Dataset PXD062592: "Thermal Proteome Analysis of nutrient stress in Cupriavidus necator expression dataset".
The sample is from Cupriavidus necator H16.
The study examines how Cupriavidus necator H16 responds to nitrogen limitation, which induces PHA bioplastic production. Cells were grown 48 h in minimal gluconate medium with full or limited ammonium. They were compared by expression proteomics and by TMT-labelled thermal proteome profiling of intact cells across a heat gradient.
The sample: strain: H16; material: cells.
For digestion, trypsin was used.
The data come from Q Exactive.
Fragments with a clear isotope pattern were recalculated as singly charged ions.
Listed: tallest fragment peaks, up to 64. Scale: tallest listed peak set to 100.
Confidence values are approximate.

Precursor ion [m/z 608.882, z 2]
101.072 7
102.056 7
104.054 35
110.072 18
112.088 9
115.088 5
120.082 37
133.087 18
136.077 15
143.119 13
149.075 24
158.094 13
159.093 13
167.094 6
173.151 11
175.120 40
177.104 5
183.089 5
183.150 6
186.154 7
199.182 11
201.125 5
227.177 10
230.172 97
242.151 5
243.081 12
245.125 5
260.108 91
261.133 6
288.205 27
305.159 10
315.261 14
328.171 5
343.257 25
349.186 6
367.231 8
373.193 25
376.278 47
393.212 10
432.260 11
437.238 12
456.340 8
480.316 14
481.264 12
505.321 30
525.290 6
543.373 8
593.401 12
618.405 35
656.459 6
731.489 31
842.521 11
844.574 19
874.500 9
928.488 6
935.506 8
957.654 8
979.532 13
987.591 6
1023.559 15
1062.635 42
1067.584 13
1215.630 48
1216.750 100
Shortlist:
1) MQIILLEK(tmt): 99%
Mods: a TMT 6/10/11-plex tag on K8 | Chemical formula: C53[13C]4H102N11[15N]O14S | Calculated mass: 1215.7464 Da | Share of listed intensity explained: 37% | Bond coverage: 6 of 7 | Organism: Cupriavidus necator | Neutral mass: 1215.749 Da
Fragment ions:
101.072 7 imm. Q
102.056 7 imm. E
104.054 35 imm. M
110.072 18 ?
112.088 9 ?
115.088 5 ?
120.082 37 ?
133.087 18 ?
136.077 15 ?
143.119 13 ?
149.075 24 ?
158.094 13 ?
159.093 13 ?
167.094 6 ?
173.151 11 ?
175.120 40 ?
177.104 5 ?
183.089 5 ?
183.150 6 ?
186.154 7 ?
199.182 11 ?
201.125 5 ?
227.177 10 ?
230.172 97 tag ion
242.151 5 ?
243.081 12 b2-NH3
245.125 5 ?
260.108 91 b2
261.133 6 ?
288.205 27 ?
305.159 10 ?
315.261 14 ?
328.171 5 ?
343.257 25 ?
349.186 6 ?
367.231 8 ?
373.193 25 b3
376.278 47 y1
393.212 10 ?
432.260 11 ?
437.238 12 ?
456.340 8 ?
480.316 14 ?
481.264 12 ?
505.321 30 y2
525.290 6 ?
543.373 8 ?
593.401 12 ?
618.405 35 y3
656.459 6 ?
731.489 31 y4
842.521 11 ?
844.574 19 y5
874.500 9 ?
928.488 6 ?
935.506 8 ?
957.654 8 y6
979.532 13 ?
987.591 6 ?
1023.559 15 ?
1062.635 42 ?
1067.584 13 ?
1215.630 48 ?
1216.750 100 ?